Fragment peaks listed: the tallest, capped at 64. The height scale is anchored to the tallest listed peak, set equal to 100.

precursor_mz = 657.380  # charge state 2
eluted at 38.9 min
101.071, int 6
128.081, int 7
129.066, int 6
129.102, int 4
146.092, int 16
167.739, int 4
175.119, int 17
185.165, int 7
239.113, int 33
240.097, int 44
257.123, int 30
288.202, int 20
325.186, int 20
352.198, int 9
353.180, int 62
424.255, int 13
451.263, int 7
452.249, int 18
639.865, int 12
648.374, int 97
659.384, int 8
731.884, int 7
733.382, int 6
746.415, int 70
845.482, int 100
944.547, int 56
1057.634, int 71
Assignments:
101.071	a1
175.119	y1
239.113	b2-H2O
240.097	b2-NH3
257.123	b2
288.202	y2
352.198	b3-H2O
353.180	b3-NH3
451.263	b4-H2O
452.249	b4-NH3
648.374	p-H2O^2
659.384	y4
746.415	y5
845.482	y6
944.547	y7
1057.634	y8
Call: QQLVVSK[GG]ELR, 0.99
Molecular formula: C56H100N18O18; Share of listed intensity explained: 86%; Backbone bonds with an ion: 7 of 9; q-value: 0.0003; Precursor neutral mass: 1312.745 Da; Order not fixed by the main ion series: K7-E8

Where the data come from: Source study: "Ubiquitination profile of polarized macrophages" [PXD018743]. Species sampled: Mus musculus. Sample details: material: macrophages; treatment: vehicle (PBS); extract: K-ε-GG ubiquitin remnant peptide enrichment. The protease used was trypsin. The mass spectrometer used was Q Exactive, with HCD as the fragmentation method.